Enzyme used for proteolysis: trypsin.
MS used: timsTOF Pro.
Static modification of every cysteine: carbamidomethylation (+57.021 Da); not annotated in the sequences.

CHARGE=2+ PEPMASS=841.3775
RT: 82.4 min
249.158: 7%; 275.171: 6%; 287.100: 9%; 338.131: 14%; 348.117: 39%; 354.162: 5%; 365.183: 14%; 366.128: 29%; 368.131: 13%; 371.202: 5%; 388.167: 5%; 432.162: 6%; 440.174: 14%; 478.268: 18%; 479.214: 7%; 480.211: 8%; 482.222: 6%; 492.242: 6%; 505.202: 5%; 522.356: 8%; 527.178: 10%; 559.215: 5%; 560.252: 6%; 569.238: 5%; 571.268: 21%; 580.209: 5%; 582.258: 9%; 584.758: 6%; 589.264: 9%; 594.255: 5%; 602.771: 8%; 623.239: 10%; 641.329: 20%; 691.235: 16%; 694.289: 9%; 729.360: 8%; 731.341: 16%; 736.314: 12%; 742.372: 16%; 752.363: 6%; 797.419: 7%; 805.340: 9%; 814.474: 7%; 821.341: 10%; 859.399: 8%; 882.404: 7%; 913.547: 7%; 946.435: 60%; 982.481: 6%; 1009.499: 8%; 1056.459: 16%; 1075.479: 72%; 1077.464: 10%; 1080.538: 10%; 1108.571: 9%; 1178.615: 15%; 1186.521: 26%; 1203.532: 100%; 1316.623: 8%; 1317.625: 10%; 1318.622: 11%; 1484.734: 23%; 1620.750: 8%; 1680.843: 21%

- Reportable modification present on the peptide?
  No.

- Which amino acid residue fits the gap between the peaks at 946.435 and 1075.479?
  Subtraction gives 129.044, which matches the residue mass of glutamate (E) (129.043).

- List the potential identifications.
  DSYIQESMSYLMSK, 0.99

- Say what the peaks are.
  365.183 is y3 +MSK, 478.268 is y4 +L, 641.329 is y5 +Y, 859.399 is y7 +MS, 946.435 is y8 +S, 1075.479 is y9 +E, 1203.532 is y10 +Q, 1316.623 is y11 +I, 366.128 is b3 +DSY, 479.214 is b4 +I, 736.314 is b6 +QE, 1186.521 is y10-NH3, 731.341 is y12-H2O++, 348.117 is b3-H2O, 589.264 is b5-H2O, 805.340 is b7-H2O, 338.131 is a3, 492.242 is int SYIQ, 1317.625 is y11 isotope, 1318.622 is y11 2nd isotope

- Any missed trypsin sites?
  Count: 0.